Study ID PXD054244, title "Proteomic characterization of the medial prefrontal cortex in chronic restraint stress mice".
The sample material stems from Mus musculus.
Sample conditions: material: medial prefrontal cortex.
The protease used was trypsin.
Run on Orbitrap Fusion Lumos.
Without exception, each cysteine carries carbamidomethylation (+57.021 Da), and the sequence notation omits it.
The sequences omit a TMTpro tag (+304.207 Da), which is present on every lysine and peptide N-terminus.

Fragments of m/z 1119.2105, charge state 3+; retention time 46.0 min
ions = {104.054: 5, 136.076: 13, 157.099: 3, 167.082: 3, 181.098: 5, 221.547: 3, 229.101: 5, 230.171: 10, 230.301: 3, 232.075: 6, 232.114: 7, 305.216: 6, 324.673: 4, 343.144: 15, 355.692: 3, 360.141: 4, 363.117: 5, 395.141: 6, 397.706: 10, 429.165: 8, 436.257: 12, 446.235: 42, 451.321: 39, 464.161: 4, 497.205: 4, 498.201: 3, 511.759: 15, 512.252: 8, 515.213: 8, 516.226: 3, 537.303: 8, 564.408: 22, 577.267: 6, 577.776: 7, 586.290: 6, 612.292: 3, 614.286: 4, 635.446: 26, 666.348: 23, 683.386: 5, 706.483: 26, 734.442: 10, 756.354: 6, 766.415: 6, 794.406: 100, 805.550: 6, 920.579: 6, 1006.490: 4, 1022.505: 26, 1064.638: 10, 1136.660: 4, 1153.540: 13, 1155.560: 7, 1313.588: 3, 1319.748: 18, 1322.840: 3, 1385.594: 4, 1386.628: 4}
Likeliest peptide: MTEQPMMCAYCVTEPSAGSDVAAIK
Est. probability: 99%
Precursor mass error: +5.2 ppm; Explained intensity: 64%; Bond coverage: 15 of 24; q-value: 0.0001; From protein: Medium-chain specific acyl-CoA dehydrogenase, mitochondrial (Acadm, P45952); Position in protein: 149-173; Organism: Mus musculus; Precursor neutral mass: 3354.610 Da; Residues whose order the peaks leave open: P5-M6, A9-E14, P15-A17, G18-S19
Annotated peaks:
M immonium	104.05
Y immonium	136.08
PM internal	229.10
CA internal	232.08
intact tag	305.22
PMM internal	360.14
MCA internal	363.12
CAY internal	395.14
b1	436.26
y1	451.32
PSAGSD internal	515.21
b2	537.30
y2	564.41
y3	635.45
b3	666.35
y4	706.48
y13-H2O 2+	766.42
b4	794.41
y5	805.55
y6	920.58
b6	1022.51
y8	1064.64
b7	1153.54
b8	1313.59
y11	1319.75